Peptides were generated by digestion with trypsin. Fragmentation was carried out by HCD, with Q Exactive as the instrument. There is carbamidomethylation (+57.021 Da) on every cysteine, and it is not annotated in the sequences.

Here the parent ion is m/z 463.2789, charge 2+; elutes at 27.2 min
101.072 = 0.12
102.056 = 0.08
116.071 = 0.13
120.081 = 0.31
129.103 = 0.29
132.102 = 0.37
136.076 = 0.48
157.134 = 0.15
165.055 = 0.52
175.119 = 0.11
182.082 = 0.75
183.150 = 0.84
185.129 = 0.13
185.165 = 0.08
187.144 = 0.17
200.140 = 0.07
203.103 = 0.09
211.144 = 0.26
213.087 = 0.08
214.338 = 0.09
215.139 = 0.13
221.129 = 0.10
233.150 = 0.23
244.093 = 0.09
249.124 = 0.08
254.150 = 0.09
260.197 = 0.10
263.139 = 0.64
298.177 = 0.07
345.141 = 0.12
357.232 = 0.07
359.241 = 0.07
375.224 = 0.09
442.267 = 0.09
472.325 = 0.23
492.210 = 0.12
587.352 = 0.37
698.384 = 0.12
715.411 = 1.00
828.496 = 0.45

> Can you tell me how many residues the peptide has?
The peptide has 8 residues.

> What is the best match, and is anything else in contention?
PLQDLIAR
Posterior probability: 0.99

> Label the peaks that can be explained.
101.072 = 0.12 [immonium Q]
102.056 = 0.08 [?]
116.071 = 0.13 [?]
120.081 = 0.31 [?]
129.103 = 0.29 [?]
132.102 = 0.37 [?]
136.076 = 0.48 [?]
157.134 = 0.15 [?]
165.055 = 0.52 [?]
175.119 = 0.11 [y1]
182.082 = 0.75 [?]
183.150 = 0.84 [a2]
185.129 = 0.13 [?]
185.165 = 0.08 [?]
187.144 = 0.17 [?]
200.140 = 0.07 [?]
203.103 = 0.09 [?]
211.144 = 0.26 [b2]
213.087 = 0.08 [?]
214.338 = 0.09 [?]
215.139 = 0.13 [?]
221.129 = 0.10 [?]
233.150 = 0.23 [?]
244.093 = 0.09 [?]
249.124 = 0.08 [?]
254.150 = 0.09 [?]
260.197 = 0.10 [?]
263.139 = 0.64 [?]
298.177 = 0.07 [?]
345.141 = 0.12 [?]
357.232 = 0.07 [?]
359.241 = 0.07 [y3]
375.224 = 0.09 [?]
442.267 = 0.09 [?]
472.325 = 0.23 [y4]
492.210 = 0.12 [?]
587.352 = 0.37 [y5]
698.384 = 0.12 [y6-NH3]
715.411 = 1.00 [y6]
828.496 = 0.45 [y7]

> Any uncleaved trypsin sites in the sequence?
No, none.